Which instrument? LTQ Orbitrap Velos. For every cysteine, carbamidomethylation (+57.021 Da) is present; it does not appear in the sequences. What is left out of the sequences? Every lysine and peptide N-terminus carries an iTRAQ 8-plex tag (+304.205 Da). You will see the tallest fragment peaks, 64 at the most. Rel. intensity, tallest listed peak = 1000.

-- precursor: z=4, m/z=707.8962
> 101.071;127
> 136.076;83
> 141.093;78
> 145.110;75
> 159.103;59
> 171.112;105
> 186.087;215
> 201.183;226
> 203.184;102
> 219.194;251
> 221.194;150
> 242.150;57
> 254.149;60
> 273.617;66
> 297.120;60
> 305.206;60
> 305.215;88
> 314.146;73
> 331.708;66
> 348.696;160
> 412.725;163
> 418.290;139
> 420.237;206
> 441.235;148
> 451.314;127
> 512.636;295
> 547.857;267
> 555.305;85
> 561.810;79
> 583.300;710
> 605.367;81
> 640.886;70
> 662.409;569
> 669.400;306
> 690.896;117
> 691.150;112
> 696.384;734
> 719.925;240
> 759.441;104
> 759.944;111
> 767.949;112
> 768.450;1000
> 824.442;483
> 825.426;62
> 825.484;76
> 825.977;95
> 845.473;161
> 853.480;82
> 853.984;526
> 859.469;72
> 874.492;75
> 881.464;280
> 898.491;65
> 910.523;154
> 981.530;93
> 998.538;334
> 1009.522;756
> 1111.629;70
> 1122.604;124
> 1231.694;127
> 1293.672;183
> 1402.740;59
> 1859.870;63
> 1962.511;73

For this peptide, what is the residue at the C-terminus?
Lysine (K)

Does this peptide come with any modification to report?
None to report.

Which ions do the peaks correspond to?
y1 = 451.314, y3 = 662.409, y3^2+ = 331.708, y4^2+ = 547.857, y5^2+ = 605.367, y6^2+ = 640.886, y7^2+ = 669.400, y8^2+ = 719.925, y9^2+ = 768.450, y9^3+ = 512.636, y11^2+ = 853.984, y12^2+ = 910.523, b1 = 420.237, b2 = 583.300, b3 = 696.384, b4 = 824.442, b5 = 881.464, b6 = 1009.522, b7 = 1122.604, b9 = 1293.672, y9-18^2+ = 759.441, y9-17^2+ = 759.944, y11-17^2+ = 845.473, a2 = 555.305, a5 = 853.480, a6 = 981.530, int(IG) = 171.112, int(QG) = 186.087, int(LQ) = 242.150, int(QGQ) = 314.146, int(PTGADK) = 874.492, immonium Q = 101.071, immonium Y = 136.076, cleaved tag = 305.215

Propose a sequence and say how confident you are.
DYLQGQIGNPTGADKPNK (prob. 0.99)